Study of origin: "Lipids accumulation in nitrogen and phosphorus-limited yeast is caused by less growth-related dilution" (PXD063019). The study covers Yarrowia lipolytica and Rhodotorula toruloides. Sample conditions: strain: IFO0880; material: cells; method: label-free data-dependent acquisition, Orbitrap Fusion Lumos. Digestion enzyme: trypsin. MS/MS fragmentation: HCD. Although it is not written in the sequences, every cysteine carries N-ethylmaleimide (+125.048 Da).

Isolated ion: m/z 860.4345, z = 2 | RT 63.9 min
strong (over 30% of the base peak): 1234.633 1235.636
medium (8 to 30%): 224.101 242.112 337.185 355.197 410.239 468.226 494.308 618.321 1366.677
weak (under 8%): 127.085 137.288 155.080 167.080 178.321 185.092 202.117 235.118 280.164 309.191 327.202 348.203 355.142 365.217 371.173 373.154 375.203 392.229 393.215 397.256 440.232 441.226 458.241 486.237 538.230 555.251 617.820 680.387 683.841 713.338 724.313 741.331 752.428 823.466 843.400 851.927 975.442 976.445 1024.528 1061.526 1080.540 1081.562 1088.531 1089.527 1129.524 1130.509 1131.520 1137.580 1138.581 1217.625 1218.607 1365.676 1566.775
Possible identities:
1) GPSLMPGGSNAAWPHIK [99%]
Elemental formula: C77H118N22O21S; Precursor mass error: -1.1 ppm; Share of listed intensity explained: 37%; Bond coverage: 8 of 16; Precursor neutral mass: 1718.854 Da; Peptide ends: one end was not made by the enzyme
Matched peaks:
127.085  a_2
155.080  b_2
224.101  b_3-H2O
242.112  b_3
327.202  a_4
337.185  b_4-H2O
348.203  int. PHI
355.197  b_4
397.256  y_3
458.241  a_5
468.226  b_5-H2O
486.237  b_5
494.308  y_4
617.820  y_12++
680.387  y_5
851.927  p-NH3++
1137.580  y_11
1234.633  y_12
1365.676  y_13